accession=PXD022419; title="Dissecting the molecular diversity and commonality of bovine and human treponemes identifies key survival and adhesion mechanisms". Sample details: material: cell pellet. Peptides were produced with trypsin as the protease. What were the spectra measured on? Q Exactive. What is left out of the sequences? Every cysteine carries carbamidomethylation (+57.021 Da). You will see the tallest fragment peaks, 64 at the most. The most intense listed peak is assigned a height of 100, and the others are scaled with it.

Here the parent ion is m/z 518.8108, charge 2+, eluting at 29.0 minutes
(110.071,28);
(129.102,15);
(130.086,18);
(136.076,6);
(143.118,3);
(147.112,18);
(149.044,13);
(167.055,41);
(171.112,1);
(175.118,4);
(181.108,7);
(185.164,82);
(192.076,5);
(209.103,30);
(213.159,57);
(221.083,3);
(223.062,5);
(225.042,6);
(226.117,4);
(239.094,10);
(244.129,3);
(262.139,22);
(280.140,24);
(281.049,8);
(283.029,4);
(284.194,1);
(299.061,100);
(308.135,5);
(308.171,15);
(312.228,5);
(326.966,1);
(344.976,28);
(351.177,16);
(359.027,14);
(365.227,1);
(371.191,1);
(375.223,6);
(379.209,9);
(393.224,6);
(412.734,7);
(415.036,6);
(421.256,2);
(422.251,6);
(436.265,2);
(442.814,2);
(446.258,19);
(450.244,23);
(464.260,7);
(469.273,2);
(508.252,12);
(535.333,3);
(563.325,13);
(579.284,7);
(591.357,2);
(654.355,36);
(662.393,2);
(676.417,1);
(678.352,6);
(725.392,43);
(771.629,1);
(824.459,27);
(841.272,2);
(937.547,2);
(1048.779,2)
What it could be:
- VLVAHAAIDK (firm, 99%)
PTMs: none | Theoretical neutral mass: 1035.6077 Da | Precursor mass error: -0.6 ppm | Share of listed intensity explained: 59% | Residues whose order the peaks leave open: H5-A6
Fragment assignments:
ion	m/z
a2	185.164
b2	213.159
y7	725.392
y6	654.355
internal AH	209.103
immonium H	110.071
y8	824.459
internal AHA	280.140
y2	262.139
y4	446.258
y1-NH3	130.086
y1	147.112
internal AHAA	351.177
y1-H2O	129.102
internal VAH	308.171
internal VAHA	379.209
internal AH-CO	181.108
y8²⁺	412.734
internal HAAI	393.224
y3	375.223
b3	312.228
internal VA-CO	143.118
y2-H2O	244.129
y9²⁺	469.273
y9	937.547
internal LVAH	421.256
b6	591.357
b7	662.393
internal LVA	284.194
internal VA	171.112
internal AAID	371.191